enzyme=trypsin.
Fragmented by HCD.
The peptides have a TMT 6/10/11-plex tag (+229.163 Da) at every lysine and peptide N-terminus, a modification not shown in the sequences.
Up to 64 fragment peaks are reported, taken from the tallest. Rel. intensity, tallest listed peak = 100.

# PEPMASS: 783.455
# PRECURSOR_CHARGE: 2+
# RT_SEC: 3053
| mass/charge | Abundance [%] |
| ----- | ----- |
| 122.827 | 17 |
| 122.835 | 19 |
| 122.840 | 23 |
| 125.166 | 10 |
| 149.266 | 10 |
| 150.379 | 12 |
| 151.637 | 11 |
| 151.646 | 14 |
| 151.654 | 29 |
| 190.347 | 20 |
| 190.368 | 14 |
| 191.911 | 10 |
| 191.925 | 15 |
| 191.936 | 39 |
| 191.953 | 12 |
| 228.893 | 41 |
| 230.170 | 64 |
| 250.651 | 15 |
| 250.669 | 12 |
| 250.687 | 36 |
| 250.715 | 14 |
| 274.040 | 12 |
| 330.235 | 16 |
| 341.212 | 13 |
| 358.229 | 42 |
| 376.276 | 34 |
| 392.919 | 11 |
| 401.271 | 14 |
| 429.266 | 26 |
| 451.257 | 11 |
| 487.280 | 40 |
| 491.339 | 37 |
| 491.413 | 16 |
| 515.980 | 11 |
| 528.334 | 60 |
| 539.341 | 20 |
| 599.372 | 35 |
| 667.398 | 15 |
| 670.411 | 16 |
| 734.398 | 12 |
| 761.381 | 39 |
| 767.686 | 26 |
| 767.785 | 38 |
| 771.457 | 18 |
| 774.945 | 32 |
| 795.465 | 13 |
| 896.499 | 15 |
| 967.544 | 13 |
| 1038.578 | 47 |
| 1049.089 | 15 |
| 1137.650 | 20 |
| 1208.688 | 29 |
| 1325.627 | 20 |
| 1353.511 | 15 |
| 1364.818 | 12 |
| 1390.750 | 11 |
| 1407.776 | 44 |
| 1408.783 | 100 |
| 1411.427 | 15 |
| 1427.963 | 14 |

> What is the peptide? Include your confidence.
QAVAATQQYK, 99%

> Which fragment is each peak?
- whole tag, 230.170
- a1, 330.235
- b1, 358.229
- y1, 376.276
- a2, 401.271
- b2, 429.266
- b3, 528.334
- y2, 539.341
- b4, 599.372
- y3, 667.398
- b5, 670.411
- b6, 771.457
- p-NH3^2+, 774.945
- y4, 795.465
- y5, 896.499
- y6, 967.544
- y7, 1038.578
- y8, 1137.650
- y9, 1208.688

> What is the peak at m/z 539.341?
Identity of m/z 539.341: y2 - the last 2 residues (YK), charge 1+.

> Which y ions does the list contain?
y1, y2, y3, y4, y5, y6, y7, y8 and y9.

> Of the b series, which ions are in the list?
b1, b2, b3, b4, b5 and b6.